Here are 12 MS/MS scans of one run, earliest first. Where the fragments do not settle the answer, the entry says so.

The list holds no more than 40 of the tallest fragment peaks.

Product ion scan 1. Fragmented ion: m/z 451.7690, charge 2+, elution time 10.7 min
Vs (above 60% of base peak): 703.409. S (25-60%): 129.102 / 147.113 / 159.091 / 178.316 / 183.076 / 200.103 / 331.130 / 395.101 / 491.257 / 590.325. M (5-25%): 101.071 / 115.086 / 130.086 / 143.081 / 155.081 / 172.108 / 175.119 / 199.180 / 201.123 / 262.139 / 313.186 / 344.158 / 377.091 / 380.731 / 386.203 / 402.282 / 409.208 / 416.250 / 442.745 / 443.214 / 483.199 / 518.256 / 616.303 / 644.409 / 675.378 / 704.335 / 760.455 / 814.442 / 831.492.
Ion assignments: 147.113 -> y1 +K; 760.455 -> y7; 380.731 -> y7^2; 831.492 -> y8 +A; 416.250 -> y8^2; 143.081 -> b2 +AA; 129.102 -> y1-H2O; 130.086 -> y1-NH3; 115.086 -> a2
Candidate peptides:
- AASDKLGIK (toss-up, 55%)

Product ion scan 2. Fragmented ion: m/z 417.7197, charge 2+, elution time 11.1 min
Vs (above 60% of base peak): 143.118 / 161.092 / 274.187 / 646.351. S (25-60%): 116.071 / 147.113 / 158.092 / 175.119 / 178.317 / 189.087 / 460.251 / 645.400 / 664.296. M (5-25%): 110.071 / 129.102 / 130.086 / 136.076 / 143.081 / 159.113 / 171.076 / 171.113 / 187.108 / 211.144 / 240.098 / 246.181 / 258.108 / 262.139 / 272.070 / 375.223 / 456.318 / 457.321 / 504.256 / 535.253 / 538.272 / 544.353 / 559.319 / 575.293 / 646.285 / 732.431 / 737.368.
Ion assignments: 175.119 -> y1 +R; 274.187 -> y2 +V; 460.251 -> y4 +AD; 559.319 -> y5 +V; 646.351 -> y6 +S; 189.087 -> b2 +ST; 158.092 -> y1-NH3; 171.076 -> b2-H2O; 258.108 -> b3-H2O; 161.092 -> a2
Candidate peptides:
- STSVADVR (very likely, 90%)

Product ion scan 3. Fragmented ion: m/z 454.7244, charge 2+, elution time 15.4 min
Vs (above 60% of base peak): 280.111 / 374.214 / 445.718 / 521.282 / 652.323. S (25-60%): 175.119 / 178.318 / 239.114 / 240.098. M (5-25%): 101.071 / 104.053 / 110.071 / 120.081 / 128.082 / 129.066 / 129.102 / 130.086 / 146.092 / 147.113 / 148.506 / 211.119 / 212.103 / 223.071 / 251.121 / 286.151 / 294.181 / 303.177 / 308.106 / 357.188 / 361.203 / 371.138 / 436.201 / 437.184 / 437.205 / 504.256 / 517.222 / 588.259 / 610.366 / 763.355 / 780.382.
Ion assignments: no ion series assigned
Candidate peptides: none found

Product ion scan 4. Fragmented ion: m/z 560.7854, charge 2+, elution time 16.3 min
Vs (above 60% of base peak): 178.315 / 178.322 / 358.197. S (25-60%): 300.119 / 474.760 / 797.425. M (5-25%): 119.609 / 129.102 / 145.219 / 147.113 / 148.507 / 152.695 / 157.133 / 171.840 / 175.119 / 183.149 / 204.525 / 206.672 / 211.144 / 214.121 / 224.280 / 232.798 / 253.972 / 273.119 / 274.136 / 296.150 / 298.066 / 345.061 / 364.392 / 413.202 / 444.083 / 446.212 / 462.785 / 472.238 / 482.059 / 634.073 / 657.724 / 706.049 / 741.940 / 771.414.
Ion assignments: no ion series assigned
Candidate peptides: no reliable match

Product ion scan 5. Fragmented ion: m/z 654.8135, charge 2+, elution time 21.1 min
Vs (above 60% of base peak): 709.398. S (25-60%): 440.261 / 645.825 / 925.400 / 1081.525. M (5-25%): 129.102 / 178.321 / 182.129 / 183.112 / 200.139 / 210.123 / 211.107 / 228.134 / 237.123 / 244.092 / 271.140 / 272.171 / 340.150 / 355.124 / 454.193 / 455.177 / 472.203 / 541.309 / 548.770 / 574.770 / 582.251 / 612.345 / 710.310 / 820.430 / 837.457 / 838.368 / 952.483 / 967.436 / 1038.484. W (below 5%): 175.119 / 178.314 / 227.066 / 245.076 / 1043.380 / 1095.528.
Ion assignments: 175.119 -> y1 +R; 710.310 -> y5; 838.368 -> y6 +Q; 925.400 -> y7 +S; 1038.484 -> y8 +L; 271.140 -> b3 +AAQ; 454.193 -> y7-H2O^2; 574.770 -> y9-H2O^2
Candidate peptides:
- AAQLSQEDYQR (likely, 80%)
- AAQLSQDEYQR (long shot, 10%)
Apparently also in the isolation window: QVEDQPATPAPR, 2+, precursor 654.83. Ions: 228.134 -> b2; 272.171 -> y2; 440.261 -> y4; 472.203 -> b4; 541.309 -> y5; 612.345 -> y6; 709.398 -> y7; 837.457 -> y8; 952.483 -> y9; 1081.525 -> y10

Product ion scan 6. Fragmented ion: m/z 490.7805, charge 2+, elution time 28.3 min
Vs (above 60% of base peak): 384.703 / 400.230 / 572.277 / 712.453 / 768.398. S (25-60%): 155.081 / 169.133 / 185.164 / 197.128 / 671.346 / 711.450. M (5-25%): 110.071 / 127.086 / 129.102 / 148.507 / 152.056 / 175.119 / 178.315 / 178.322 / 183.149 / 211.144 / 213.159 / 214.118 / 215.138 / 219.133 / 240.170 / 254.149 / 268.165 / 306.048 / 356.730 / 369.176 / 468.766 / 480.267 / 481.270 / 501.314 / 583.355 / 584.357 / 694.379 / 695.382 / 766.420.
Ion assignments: 175.119 -> y1 +R; 400.230 -> y3 +PQ; 572.277 -> y5 +GD; 671.346 -> y6 +V; 768.398 -> y7 +P; 384.703 -> y7^2; 213.159 -> b2 +VI; 185.164 -> a2; 169.133 -> internal PV-CO; 183.149 -> internal IP-CO; 197.128 -> internal PV; 211.144 -> internal IP; 254.149 -> internal PVG; 369.176 -> internal PVGD
Candidate peptides:
- VIPVGDPQR (very likely, 85%)

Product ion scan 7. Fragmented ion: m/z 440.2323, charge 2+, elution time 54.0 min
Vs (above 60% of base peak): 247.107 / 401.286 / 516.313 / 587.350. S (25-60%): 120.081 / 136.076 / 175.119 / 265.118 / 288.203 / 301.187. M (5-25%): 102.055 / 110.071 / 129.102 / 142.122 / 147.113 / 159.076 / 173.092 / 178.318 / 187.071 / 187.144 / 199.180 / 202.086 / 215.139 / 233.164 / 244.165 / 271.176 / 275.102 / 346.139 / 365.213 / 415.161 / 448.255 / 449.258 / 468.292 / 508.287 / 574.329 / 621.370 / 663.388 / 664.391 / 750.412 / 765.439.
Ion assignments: 175.119 -> y1 +R; 288.203 -> y2 +L; 401.286 -> y3 +L; 516.313 -> y4 +D; 587.350 -> y5 +A; 750.412 -> y6 +Y; 271.176 -> y2-NH3; 275.102 -> b2-H2O; 346.139 -> b3-H2O; 102.055 -> a1; 265.118 -> a2; 159.076 -> internal AD-CO; 187.071 -> internal AD; 136.076 -> imm Y
Candidate peptides:
- EYADLLR (toss-up, 50%)
- EYADILR (toss-up, 50%)

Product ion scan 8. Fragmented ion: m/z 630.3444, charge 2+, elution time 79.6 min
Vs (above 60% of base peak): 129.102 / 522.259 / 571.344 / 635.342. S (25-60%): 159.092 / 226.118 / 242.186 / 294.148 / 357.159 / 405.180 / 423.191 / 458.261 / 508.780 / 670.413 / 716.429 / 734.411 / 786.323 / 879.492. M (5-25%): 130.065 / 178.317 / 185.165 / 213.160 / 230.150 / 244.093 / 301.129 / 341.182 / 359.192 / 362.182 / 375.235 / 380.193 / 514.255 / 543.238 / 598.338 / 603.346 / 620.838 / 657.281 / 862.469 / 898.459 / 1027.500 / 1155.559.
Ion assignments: no ion series assigned
Candidate peptides: none found
A peptide near this m/z would explain some peaks: KLPQMWNEQVIVEM[+15.9949]K, 3+, precursor 630.33. Ions: 242.186 -> b2; 294.148 -> y2; 423.191 -> y3; 522.259 -> y4; 598.338 -> b5; 635.342 -> y5; 734.411 -> y6; 862.469 -> y7; 898.459 -> b7; 1027.500 -> b8; 1155.559 -> b9

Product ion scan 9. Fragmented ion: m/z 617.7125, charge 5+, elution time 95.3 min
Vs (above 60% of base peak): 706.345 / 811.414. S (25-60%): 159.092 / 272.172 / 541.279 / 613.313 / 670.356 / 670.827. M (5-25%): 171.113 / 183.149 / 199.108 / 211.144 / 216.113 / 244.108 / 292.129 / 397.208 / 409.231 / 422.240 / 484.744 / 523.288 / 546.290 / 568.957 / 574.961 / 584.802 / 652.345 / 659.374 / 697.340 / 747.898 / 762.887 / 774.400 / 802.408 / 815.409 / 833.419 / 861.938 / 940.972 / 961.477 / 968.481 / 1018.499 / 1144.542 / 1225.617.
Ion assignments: no ion series assigned
Candidate peptides: unassigned

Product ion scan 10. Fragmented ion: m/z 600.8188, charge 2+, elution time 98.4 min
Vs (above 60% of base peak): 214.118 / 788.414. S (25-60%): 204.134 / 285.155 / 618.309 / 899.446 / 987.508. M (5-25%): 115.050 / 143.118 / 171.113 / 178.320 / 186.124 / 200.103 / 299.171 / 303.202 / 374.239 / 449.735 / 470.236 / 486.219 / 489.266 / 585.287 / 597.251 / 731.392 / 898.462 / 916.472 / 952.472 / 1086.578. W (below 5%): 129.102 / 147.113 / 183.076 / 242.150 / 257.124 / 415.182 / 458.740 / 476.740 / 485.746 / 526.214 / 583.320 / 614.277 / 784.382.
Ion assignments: no ion series assigned
Candidate peptides: unassigned

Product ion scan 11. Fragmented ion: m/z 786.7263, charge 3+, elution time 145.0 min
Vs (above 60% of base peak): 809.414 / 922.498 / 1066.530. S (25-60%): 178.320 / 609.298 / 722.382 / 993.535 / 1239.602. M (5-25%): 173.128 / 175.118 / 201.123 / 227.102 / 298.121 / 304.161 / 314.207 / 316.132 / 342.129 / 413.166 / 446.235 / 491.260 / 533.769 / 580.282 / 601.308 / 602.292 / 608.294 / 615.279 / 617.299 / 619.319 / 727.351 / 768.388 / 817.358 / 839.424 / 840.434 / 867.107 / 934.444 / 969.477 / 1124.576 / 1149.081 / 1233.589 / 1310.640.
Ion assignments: 175.118 -> y1 +R; 580.282 -> y4 +NQY; 727.351 -> y5 +F; 840.434 -> y6 +L; 969.477 -> y7 +E; 1066.530 -> y8 +P; 533.769 -> y8^2; 201.123 -> b2 +IS; 768.388 -> b8; 839.424 -> b9 +A; 173.128 -> a2
Candidate peptides:
- ISDQGPGIAPQDLPELFNQYR (very likely, 90%)
Apparently also in the isolation window: QKQYAPMSIADMALSLYAAER, 3+, precursor 786.39. Ions: 304.161 -> y2; 446.235 -> y4; 609.298 -> y5; 619.319 -> b5; 722.382 -> y6; 809.414 -> y7; 922.498 -> y8; 934.444 -> b8; 993.535 -> y9; 1124.576 -> y10; 1233.589 -> b11; 1239.602 -> y11; 1310.640 -> y12

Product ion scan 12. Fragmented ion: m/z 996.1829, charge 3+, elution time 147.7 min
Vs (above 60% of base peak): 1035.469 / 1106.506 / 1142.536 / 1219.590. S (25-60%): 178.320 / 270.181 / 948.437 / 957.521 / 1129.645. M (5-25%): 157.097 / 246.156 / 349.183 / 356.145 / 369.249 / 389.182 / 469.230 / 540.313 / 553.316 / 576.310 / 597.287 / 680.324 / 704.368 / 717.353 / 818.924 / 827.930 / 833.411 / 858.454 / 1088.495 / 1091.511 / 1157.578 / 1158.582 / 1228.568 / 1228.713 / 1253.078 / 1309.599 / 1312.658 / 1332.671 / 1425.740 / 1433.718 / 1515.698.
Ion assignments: no ion series assigned
Candidate peptides: none found

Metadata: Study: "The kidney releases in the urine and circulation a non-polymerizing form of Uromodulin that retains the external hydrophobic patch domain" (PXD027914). Recorded for this sample: organism: Homo sapiens; method: Orbitrap Fusion Lumos, trypsin digest, EThcD. Digest: trypsin. Peptide fragmentation: HCD.